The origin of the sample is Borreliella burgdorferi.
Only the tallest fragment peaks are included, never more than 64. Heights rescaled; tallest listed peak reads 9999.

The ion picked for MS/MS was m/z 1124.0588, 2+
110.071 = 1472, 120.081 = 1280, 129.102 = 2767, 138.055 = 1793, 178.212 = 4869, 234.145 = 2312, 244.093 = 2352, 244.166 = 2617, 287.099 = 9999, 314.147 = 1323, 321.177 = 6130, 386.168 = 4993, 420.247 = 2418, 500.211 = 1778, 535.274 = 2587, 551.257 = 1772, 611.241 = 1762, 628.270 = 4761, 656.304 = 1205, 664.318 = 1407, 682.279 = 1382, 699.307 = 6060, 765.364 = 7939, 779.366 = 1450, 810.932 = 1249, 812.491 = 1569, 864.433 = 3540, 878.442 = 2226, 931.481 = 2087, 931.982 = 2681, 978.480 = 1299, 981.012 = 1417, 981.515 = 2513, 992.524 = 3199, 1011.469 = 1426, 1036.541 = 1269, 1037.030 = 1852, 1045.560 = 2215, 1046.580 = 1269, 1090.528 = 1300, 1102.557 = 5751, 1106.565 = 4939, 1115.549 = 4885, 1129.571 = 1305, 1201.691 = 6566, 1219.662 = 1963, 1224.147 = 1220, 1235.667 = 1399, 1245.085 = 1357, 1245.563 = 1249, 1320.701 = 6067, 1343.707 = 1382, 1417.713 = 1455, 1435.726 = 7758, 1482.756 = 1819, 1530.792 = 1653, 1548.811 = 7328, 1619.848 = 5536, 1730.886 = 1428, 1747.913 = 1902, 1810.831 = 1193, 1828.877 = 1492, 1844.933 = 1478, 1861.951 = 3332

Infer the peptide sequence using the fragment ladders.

Converting the precursor at m/z 1124.0588 (2+) to neutral mass gives 2246.103 Da.

Reading from the C-terminal end, the y series starts at water plus a proton (19.018):
y2 234.145: +215.127 = a gap that could be K + S
y3 321.177: +87.032 = S
y4 420.247: +99.070 = V
y5 535.274: +115.027 = D
y6 664.318: +129.044 = E
y7 765.364: +101.046 = T
y8 864.433: +99.069 = V
y9 992.524: +128.091 = K
y10 1106.565: +114.041 = N
y11 1219.662: +113.097 = L/I
y12 1320.701: +101.039 = T
y13 1435.726: +115.025 = D
y14 1548.811: +113.085 = L/I
y15 1619.848: +71.037 = A
y16 1747.913: +128.065 = Q
y17 1861.951: +114.038 = N
Subtracting the last y ion from MH+: 385.16 = a gap of unknown composition

Stepping through the b ions from the N-terminus, beginning from a proton (1.007):
b 628.270: +627.263 = a gap of unknown composition
b 699.307: +71.037 = A
b 1482.756: +783.449 = a gap of unknown composition

Combined: <gap 385.16>NQALDTLNKVTEDVS<gap 215.127>. These steps give only the mass of each gap. Any L could be I.

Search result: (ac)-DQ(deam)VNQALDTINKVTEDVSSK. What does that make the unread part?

385.16: (ac)-DQ(deam)V, 385.149 by calculation
215.127: SK, 215.127 by calculation
The peptide's calculated mass is 2246.091 Da.

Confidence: 0.99
Fragment annotation: 765.364: y7, 1435.726: y13, 1548.811: y14, 321.177: y3, 1320.701: y12, 699.307: b6, 1619.848: y15, 1106.565: y10, 1115.549: p-17^2, 628.270: b5, 864.433: y8, 1861.951: y17, 992.524: y9, 129.102: y1-18, 931.982: y17^2 13C, 535.274: y5, 981.515: y18^2 13C, 420.247: y4, 234.145: y2, 931.481: y17^2, 1219.662: y11, 1747.913: y16, 1037.030: y19-17^2, 1482.756: b13, 611.241: b5-17, 1530.792: y14-18, 1844.933: y17-17, 1417.713: y13-18, 1730.886: y16-17, 981.012: y18^2, 664.318: y6, 682.279: b6-17, 314.147: int NQA, 1036.541: y19-18^2, 1810.831: b16-17